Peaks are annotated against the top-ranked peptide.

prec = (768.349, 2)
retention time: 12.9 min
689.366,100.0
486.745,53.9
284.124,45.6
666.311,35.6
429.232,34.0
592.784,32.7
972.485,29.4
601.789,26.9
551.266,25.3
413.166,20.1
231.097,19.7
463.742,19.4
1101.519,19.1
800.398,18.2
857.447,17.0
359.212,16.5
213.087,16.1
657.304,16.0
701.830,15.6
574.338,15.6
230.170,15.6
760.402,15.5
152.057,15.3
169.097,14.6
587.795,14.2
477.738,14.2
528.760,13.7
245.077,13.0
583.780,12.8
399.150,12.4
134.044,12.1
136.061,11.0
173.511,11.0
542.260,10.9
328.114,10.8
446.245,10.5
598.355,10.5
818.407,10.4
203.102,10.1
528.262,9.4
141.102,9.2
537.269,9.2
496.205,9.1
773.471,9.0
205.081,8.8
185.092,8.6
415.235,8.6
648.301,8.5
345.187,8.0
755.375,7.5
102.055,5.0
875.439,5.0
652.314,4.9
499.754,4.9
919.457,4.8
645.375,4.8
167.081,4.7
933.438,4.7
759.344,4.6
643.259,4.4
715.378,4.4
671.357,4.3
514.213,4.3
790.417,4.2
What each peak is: 134.04 y1 | 205.08 y2 | 574.34 b3 | 689.37 b4 | 429.23 b6^2 | 972.49 b7 | 486.75 b7^2 | 1101.52 b8 | 551.27 b8^2 | 601.79 b9^2 | 666.31 b10^2 | 701.83 b11^2 | 671.36 b4-H2O | 477.74 b7-H2O^2 | 542.26 b8-H2O^2 | 592.78 b9-H2O^2 | 657.30 b10-H2O^2 | 102.06 a1 | 759.34 prec-H2O^2 | 141.10 PA-CO internal | 169.10 PA internal | 185.09 DP-CO internal | 203.10 ET-CO internal | 213.09 DP internal | 231.10 ET internal | 245.08 DE internal | 284.12 DPA internal | 399.15 DPAD internal | 413.17 PADE internal | 514.21 PADET internal | 643.26 PADETE internal | 230.17 tag ion
Potential peptides: {"ESK[TMT6plex]DPADETEAD": 0.99}
Mods: a TMT 6/10/11-plex tag on K3; Calculated mass: 1534.6838 Da; Explained intensity: 67%; Bond coverage: 8 of 11; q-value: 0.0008; Protein match: Stathmin (STMN1, P16949); Order taken from the database: E1-K3, P5-A6

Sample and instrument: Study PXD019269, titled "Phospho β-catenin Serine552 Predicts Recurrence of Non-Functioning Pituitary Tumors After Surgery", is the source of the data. The analysed material came from Homo sapiens. Conditions of this sample: material: pituitary tumour tissue; clinical group: non-functioning pituitary tumour; extract: TiO2 phosphopeptide enrichment; tmt channels: non-invasive/non-recurrent (126), invasive (127, 129), recurrent (130); fraction: bRPLC fraction 6. Cleaved with trypsin. Which instrument and fragmentation? LTQ Orbitrap and HCD.